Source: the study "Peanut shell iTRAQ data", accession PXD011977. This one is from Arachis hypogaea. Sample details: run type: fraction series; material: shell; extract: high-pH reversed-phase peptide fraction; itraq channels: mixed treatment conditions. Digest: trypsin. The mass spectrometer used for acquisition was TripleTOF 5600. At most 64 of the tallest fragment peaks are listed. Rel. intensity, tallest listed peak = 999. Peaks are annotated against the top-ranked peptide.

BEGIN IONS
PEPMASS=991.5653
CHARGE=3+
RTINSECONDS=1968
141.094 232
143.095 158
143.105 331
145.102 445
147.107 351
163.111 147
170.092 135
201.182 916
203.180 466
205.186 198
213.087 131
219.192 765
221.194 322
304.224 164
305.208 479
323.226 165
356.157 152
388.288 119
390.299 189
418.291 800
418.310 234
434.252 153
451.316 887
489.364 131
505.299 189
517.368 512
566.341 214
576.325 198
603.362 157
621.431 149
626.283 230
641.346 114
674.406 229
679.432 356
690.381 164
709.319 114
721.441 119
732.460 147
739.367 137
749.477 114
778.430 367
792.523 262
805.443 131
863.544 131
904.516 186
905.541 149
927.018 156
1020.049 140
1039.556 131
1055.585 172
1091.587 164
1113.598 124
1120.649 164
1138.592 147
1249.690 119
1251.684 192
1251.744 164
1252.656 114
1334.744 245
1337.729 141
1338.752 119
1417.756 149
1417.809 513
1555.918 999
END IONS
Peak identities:
- 1555.918: b8
- 451.316: y1
- 418.291: b1
- 1417.809: y11
- 517.368: b2
- 679.432: y3
- 792.523: y4
- 566.341: y2
- 390.299: a1
- 1055.585: b14 2+
- 1120.649: y8
- 927.018: b11 2+
- 732.460: b4
- 1020.049: b13 2+
- 489.364: a2
- 863.544: y5
- 1249.690: y9
- 1252.656: b18-H2O 2+
Suggested sequence: [iTRAQ8plex]-LVSQK[iTRAQ8plex]FEDPAEGEAALIDK[iTRAQ8plex]
P(correct): 0.99
Competing matches: none close
Share of listed intensity explained: 37%
From protein: V-type proton ATPase catalytic subunit A (Ahy_A04g021649, A0A445DLJ6)
Taxon: Arachis hypogaea
Order taken from the database: S3-Q4, K5-D8, P9-A10, G12-E13